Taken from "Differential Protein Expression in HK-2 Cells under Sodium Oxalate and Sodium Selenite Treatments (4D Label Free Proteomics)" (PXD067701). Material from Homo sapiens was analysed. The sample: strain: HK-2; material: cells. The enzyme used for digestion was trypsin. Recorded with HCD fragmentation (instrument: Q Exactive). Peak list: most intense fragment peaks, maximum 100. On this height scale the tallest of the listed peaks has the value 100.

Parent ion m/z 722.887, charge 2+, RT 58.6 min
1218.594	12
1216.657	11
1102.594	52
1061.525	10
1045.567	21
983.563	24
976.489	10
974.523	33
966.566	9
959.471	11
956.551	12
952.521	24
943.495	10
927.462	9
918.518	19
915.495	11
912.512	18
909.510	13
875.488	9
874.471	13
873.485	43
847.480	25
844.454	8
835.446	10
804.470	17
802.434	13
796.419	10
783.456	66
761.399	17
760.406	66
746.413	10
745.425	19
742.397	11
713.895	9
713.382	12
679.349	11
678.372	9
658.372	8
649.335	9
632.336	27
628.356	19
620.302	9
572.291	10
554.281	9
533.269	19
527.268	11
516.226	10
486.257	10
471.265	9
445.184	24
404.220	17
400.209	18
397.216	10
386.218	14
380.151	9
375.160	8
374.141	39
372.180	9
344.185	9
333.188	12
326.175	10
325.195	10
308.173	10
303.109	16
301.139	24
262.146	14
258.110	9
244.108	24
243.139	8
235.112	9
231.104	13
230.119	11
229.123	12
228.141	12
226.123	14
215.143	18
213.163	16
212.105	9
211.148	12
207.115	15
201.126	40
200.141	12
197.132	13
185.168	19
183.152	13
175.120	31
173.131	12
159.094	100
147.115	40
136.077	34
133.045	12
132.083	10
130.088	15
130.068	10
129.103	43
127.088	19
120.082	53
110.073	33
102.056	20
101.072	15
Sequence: VGWGATQLVEAADK (prob. 0.99)
Modifications: none | Monoisotopic mass: 1443.7358 Da | Termini: one end was not made by the enzyme
Annotation: 101.072 = Imm-Q, 102.056 = Imm-E, 129.103 = a2, 130.088 = y1-NH3, 147.115 = y1, 159.094 = Imm-W, 212.105 = int GAT-H2O, 230.119 = int GAT, 258.110 = int AAD, 262.146 = y2, 400.209 = b4, 404.220 = y4, 533.269 = y5, 554.281 = b6-H2O, 572.291 = b6, 632.336 = y6, 745.425 = y7, 796.419 = b8-NH3, 873.485 = y8, 912.512 = b9, 974.523 = y9, 1045.567 = y10, 1102.594 = y11